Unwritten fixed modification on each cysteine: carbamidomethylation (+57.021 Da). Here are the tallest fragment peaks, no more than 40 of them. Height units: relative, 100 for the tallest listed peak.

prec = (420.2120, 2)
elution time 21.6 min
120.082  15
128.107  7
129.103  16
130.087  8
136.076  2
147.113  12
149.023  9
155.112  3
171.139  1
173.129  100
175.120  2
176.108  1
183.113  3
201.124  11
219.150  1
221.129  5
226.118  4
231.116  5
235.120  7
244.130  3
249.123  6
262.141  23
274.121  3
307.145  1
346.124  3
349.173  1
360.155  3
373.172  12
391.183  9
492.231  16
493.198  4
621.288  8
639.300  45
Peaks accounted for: 147.113 (y(1) +K) | 262.141 (y(2) +D) | 391.183 (y(3) +E) | 492.231 (y(4) +T) | 639.300 (y(5) +F) | 201.124 (b(2) +TV) | 129.103 (y(1)-H2O) | 130.087 (y(1)-NH3) | 244.130 (y(2)-H2O) | 373.172 (y(3)-H2O) | 621.288 (y(5)-H2O) | 183.113 (b(2)-H2O) | 173.129 (a(2)) | 221.129 (FT-CO internal) | 249.123 (FT internal) | 346.124 (TED internal) | 493.198 (FTED internal) | 120.082 (Imm-F)
Hits:
* TVFTEDK (confident, 99%)
Modifications: none
Molecular formula: C37H58N8O14
Precursor mass error: +2.6 ppm
Intensity explained: 86%
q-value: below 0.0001
Source protein: Cyclic beta 1-2 glucan synthetase (BruAb1_0108, Q57FR0)
Organism: Brucella abortus
Measured neutral mass: 838.409 Da
Order not shown by the fragments: T1-V2

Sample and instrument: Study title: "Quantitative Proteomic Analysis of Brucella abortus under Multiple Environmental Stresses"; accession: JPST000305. This sample is of Brucella abortus origin. The sample: strain: 104-M; material: cells. Proteolysis was carried out with trypsin. Run on Q Exactive.